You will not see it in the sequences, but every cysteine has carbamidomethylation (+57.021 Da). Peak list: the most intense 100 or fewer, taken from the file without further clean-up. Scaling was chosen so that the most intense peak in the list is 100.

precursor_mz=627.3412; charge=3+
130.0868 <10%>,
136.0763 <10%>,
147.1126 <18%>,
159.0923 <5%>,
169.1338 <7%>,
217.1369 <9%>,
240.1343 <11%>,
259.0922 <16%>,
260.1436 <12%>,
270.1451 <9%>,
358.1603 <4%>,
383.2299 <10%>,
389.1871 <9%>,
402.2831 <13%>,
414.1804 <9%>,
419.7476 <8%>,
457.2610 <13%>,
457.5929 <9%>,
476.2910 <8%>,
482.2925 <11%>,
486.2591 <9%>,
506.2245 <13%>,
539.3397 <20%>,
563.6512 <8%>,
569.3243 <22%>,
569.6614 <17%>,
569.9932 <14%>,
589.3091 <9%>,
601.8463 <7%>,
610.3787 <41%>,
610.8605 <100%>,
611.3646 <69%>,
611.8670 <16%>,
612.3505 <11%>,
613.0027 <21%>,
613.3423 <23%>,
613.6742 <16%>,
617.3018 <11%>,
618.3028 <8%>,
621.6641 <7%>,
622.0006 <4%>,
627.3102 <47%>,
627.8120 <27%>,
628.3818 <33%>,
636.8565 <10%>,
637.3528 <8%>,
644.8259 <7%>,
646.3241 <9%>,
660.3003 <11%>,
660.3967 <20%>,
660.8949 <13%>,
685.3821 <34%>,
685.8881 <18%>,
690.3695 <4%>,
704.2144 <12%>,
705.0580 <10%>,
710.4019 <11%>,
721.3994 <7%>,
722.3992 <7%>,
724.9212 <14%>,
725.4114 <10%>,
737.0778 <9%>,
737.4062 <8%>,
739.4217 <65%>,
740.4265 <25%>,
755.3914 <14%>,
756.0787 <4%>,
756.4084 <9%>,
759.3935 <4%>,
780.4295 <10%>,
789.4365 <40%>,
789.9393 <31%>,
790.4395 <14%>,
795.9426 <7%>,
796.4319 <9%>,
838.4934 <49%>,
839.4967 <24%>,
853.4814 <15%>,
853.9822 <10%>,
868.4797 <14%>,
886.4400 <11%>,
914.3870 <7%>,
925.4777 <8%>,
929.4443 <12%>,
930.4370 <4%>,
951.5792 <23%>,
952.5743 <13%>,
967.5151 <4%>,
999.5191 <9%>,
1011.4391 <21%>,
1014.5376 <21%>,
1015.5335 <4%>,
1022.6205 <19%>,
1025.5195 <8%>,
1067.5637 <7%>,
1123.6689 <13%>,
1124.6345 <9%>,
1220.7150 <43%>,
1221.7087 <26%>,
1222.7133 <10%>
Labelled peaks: 130.0868 (y1-NH3), 147.1126 (y1), 259.0922 (internal EE), 270.1451 (internal PTA), 358.1603 (internal EEV), 383.2299 (internal PTAL), 402.2831 (y3), 414.1804 (b3-H2O), 419.7476 (y7++), 476.2910 (y8++), 486.2591 (internal KEEV), 539.3397 (y4), 569.3243 (y15+++), 569.6614 (y15+++ 13C), 569.9932 (y15+++ 13C2), 601.8463 (y11-H2O++), 610.3787 (y5), 610.8605 (y11++), 611.3646 (y11++ 13C), 611.8670 (y11++ 13C2), 621.6641 (precursor-NH3+++), 622.0006 (precursor-NH3+++ 13C), 660.3003 (b5), 660.3967 (y12++), 660.8949 (y12++ 13C), 721.3994 (y6-H2O), 722.3992 (y6-NH3), 724.9212 (y13++), 739.4217 (y6), 740.4265 (y6 13C), 780.4295 (y14-H2O++), 789.4365 (y14++), 789.9393 (y14++ 13C), 790.4395 (y14++ 13C2), 838.4934 (y7), 839.4967 (y7 13C), 853.4814 (y15++), 853.9822 (y15++ 13C), 929.4443 (b8), 951.5792 (y8), 952.5743 (y8 13C), 1022.6205 (y9), 1123.6689 (y10), 1220.7150 (y11), 1221.7087 (y11 13C), 1222.7133 (y11 13C2)
Putative IDs:
#1 (carb)-MKEEVPTALVEAHVRK (99%)
Calculated monoisotopic mass: 1878.9986 Da; Precursor error: +1.7 ppm; Backbone bonds with an ion: 14 of 15; Protein match: SWI/SNF complex subunit SMARCC2 (SMARCC2, Q8TAQ2); Protein's organism: Homo sapiens

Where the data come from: This one is from Homo sapiens. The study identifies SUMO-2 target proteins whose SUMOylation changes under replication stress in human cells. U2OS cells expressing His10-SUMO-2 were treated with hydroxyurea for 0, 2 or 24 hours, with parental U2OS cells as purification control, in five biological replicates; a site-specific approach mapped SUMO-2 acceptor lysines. Protease for the digest: trypsin. Method used for fragmentation: HCD.